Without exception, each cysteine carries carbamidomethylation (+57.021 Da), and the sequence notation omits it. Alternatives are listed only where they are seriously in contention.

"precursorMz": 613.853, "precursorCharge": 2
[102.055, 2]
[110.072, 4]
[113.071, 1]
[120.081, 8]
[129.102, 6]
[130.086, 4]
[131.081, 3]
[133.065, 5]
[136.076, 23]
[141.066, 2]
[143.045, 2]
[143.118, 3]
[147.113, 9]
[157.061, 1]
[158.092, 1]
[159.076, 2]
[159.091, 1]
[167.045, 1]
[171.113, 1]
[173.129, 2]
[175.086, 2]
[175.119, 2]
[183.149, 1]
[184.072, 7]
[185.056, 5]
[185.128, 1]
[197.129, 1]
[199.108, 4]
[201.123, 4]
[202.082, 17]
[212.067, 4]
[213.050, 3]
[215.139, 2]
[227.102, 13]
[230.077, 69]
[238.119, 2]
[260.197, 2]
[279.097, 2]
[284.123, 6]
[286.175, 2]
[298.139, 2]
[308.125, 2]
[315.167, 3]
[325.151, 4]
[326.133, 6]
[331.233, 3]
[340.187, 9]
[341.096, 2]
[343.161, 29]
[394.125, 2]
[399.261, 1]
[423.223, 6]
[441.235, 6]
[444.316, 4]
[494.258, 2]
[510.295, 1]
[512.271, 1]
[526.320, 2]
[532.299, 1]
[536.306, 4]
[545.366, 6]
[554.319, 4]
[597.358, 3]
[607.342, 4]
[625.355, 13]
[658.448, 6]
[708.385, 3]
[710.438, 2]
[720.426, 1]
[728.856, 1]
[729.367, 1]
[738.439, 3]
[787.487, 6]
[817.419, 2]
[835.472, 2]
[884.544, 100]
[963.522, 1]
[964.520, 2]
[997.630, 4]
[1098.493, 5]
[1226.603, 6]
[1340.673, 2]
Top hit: NDIPEITLALK (prob. 99%)
Modifications: none
Elemental formula: C55H95N13O18
Matched intensity: 69%
Backbone bonds with an ion: 9 of 10
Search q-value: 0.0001
Residues the ladder does not order: N1-D2
Marked peaks: 102.06 (imm. E); 129.10 (y1-H2O+); 130.09 (y1-NH3+); 147.11 (y1+); 185.13 (internal LA); 197.13 (internal IT-H2O); 199.11 (internal PE-CO); 202.08 (a2+); 212.07 (b2-H2O+); 213.05 (b2-NH3+); 215.14 (internal IT); 227.10 (internal PE); 230.08 (b2+); 260.20 (y2+); 286.18 (internal TLA); 315.17 (a3+); 325.15 (b3-H2O+); 326.13 (b3-NH3+); 331.23 (y3+); 340.19 (internal IPE); 343.16 (b3+); 399.26 (internal ITLA); 441.24 (internal PEIT); 444.32 (y4+); 545.37 (y5+); 554.32 (internal PEITL); 625.36 (internal PEITLA); 658.45 (y6+); 787.49 (y7+); 884.54 (y8+); 997.63 (y9+)

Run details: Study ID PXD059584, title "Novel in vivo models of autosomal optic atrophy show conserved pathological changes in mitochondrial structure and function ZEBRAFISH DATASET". Source organism: Danio rerio. The sample: material: larval heads. For digestion, trypsin was used. Instrument used: Q Exactive. The peak lists were processed by MaxQuant, which moves fragments of known charge to their 1+ m/z.